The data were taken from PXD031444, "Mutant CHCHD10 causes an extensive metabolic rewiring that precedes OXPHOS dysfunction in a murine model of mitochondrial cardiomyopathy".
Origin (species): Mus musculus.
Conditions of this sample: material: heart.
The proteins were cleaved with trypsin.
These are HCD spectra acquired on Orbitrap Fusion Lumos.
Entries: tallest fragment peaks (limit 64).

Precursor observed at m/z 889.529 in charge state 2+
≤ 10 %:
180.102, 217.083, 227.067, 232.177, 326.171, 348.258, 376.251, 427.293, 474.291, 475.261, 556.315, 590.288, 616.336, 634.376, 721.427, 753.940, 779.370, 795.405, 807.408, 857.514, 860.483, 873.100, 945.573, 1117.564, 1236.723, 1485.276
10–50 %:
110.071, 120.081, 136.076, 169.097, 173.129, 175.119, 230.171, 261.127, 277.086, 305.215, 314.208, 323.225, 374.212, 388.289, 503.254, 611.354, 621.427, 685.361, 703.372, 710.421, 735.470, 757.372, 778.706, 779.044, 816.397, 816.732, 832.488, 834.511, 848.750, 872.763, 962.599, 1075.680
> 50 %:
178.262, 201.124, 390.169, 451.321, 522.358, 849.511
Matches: {"TVLIM(ox)ELINNVAK(tmtpro)": "99%"}
Modifications: oxidation on M5 and a TMTpro tag on K13; Backbone bonds with an ion: 10 of 12; From protein: ATP synthase F(1) complex catalytic subunit beta, mitochondrial (Atp5f1b, P56480); Location: 213-225; Precursor neutral mass: 1777.043 Da
Fragment matches: 451.32 y1 | 522.36 y2 | 621.43 y3 | 735.47 y4 | 849.51 y5 | 962.60 y6 | 1075.68 y7 | 201.12 b2 | 314.21 b3 | 427.29 b4 | 703.37 b6 | 832.49 y5-17 | 945.57 y6-17 | 556.32 b5-18 | 685.36 b6-18 | 173.13 a2 | 374.21 int(LIM(ox)) | 390.17 int(IM(ox)E) | 503.25 int(LIM(ox)E) | 305.22 cleaved tag